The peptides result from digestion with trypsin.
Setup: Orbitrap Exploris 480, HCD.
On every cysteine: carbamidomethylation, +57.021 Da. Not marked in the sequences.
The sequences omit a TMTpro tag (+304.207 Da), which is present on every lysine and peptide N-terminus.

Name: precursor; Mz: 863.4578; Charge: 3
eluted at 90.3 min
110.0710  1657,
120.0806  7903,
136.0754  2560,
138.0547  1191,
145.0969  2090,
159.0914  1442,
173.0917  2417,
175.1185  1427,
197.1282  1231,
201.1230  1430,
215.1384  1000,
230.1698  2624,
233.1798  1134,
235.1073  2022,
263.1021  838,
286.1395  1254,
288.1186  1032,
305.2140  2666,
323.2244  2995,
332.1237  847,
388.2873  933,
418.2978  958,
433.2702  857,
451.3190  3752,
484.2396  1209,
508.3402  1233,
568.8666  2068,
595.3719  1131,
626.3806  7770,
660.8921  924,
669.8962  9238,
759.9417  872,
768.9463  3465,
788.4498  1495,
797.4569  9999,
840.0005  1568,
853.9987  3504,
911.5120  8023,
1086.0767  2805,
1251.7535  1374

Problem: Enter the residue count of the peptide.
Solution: Length: 19 residues.

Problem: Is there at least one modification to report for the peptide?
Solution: No, none to report.

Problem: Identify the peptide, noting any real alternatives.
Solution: QKTGLDSPTGIDFSDITAN, almost certain

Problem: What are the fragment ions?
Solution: 433.27 b1; 568.87 b5++; 1251.75 b6; 626.38 b6++; 669.90 b7++; 768.95 b9++; 797.46 b10++; 854.00 b11++; 911.51 b12++; 1086.08 b15++; 288.12 y3-NH3; 660.89 b7-H2O++; 759.94 b9-H2O++; 788.45 b10-H2O++; 145.10 internal-TA-CO; 173.09 internal-TA; 197.13 internal-IT-H2O; 215.14 internal-IT; 235.11 internal-FS; 263.10 internal-DF; 286.14 internal-GLD; 484.24 internal-PTGID; 120.08 immonium F; 305.21 tag ion

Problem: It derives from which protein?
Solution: Fibronectin (FN1, P02751), residues 1445 to 1463.

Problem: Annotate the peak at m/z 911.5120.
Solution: The peak at m/z 911.5120 is the ion b12++, which here means the first 12 residues (QKTGLDSPTGID), charge 2+.

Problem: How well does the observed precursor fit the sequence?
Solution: Calculation gives m/z 863.4615, hence an error of -4.3 ppm.